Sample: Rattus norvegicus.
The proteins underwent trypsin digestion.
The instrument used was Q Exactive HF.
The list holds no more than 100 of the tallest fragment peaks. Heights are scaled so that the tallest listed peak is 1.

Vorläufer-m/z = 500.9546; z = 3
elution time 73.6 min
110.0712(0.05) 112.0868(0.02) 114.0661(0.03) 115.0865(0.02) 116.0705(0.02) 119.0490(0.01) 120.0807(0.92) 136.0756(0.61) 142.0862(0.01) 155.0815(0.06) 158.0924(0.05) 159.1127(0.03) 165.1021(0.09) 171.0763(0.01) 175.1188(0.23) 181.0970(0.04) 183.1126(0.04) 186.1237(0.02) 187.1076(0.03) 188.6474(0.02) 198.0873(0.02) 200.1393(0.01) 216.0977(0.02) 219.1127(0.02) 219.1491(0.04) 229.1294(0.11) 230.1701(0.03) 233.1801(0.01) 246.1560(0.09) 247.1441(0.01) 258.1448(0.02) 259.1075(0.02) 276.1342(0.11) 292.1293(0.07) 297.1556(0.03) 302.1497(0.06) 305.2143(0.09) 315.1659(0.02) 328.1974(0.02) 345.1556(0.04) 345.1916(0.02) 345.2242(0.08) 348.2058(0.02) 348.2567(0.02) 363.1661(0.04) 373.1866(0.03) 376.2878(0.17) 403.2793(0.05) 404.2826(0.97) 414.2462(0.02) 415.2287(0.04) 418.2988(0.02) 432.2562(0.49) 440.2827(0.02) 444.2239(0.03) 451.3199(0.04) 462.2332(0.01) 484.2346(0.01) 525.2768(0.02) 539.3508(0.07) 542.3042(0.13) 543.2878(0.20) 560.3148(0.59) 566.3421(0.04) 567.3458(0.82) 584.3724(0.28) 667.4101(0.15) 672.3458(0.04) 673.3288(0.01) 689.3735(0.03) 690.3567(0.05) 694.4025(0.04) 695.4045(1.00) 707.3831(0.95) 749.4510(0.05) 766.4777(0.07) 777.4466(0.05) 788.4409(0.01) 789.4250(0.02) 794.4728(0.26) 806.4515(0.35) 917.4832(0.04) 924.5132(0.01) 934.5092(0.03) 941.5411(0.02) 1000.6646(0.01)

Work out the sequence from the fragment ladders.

A precursor at m/z 500.9546 with charge 3+ means a neutral mass of 1499.842 Da.

In the y series, reading runs from the C-terminus and begins at water plus a proton (19.018):
y1 175.1188: +156.1010 = R
y2 246.1560: +71.0372 = A
y3 345.2242: +99.0682 = V
y4 432.2562: +87.0320 = S
y5 560.3148: +128.0586 = Q
y6 707.3831: +147.0683 = F
y7 806.4515: +99.0684 = V
y8 934.5092: +128.0577 = Q
How far from the last y ion to MH+? 566.34 = tentatively V + Y, after taking off the terminal +304.21, order unknown

b series from the N-terminal end, starting value H+ (1.007):
b1 404.2826: +403.2753 = V with the terminal +304.21
b2 567.3458: +163.0632 = Y
b3 695.4045: +128.0587 = Q
b4 794.4728: +99.0683 = V
b5 941.5411: +147.0683 = F

Match: [+304.2071]-VYQVFQSVAR, calculated mass 1499.842 Da.

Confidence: 0.99
Fragment assignments: {"112.09": "R-NH3 immonium", "120.08": "F immonium", "136.08": "Y immonium", "158.09": "y1-NH3", "159.11": "int(SV-CO)", "175.12": "y1", "187.11": "int(SV)", "198.09": "int(QS-H2O)", "216.10": "int(QS)", "219.15": "int(VF-CO)", "229.13": "y2-NH3", "246.16": "y2", "247.14": "int(VF)", "258.14": "int(SVA)", "276.13": "int(FQ)", "292.13": "int(YQ)", "297.16": "int(QSV-H2O)", "305.21": "tag ion", "315.17": "int(QSV)", "328.20": "y3-NH3", "345.16": "int(FQS-H2O)", "345.19": "y6-H2O++", "345.22": "y3", "363.17": "int(FQS)", "376.29": "a1", "404.28": "b1", "414.25": "y4-H2O", "415.23": "y4-NH3", "432.26": "y4", "462.23": "int(VFQS)", "539.35": "a2", "542.30": "y5-H2O", "543.29": "y5-NH3", "560.31": "y5", "567.35": "b2", "667.41": "a3", "689.37": "y6-H2O", "690.36": "y6-NH3", "695.40": "b3", "707.38": "y6", "766.48": "a4", "777.45": "b4-NH3", "788.44": "y7-H2O", "789.43": "y7-NH3", "794.47": "b4", "806.45": "y7", "917.48": "y8-NH3", "924.51": "b5-NH3", "934.51": "y8", "941.54": "b5"}